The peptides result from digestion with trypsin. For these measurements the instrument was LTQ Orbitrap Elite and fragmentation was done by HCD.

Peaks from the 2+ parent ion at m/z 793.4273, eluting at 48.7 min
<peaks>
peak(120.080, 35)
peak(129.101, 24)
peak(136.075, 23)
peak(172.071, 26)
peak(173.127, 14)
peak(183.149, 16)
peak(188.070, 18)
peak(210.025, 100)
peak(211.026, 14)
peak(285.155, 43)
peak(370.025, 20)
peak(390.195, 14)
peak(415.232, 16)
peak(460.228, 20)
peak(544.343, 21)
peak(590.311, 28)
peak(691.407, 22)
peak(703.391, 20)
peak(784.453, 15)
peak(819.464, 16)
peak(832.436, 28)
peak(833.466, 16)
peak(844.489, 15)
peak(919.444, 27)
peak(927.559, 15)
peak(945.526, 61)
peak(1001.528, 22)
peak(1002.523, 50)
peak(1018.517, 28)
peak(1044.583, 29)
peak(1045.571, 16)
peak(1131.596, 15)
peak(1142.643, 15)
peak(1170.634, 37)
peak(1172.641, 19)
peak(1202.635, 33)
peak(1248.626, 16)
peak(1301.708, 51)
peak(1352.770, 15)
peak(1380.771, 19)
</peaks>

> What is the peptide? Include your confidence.
NGIEQVLEISLNEK
Confidence: strong

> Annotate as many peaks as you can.
* 945.526 = y8
* 1301.708 = y11
* 285.155 = b3
* 1044.583 = y9
* 832.436 = y7
* 590.311 = y5
* 172.071 = b2
* 129.101 = y1-18
* 703.391 = y6
* 1172.641 = y10
* 390.195 = y3

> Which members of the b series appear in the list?
b2 and b3.

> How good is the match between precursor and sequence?
+2.6 ppm, based on a calculated m/z of 793.4252.

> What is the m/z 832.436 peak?
mz=832.436; ion=y7; description=the last 7 residues (EISLNEK), charge 1+

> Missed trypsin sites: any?
None.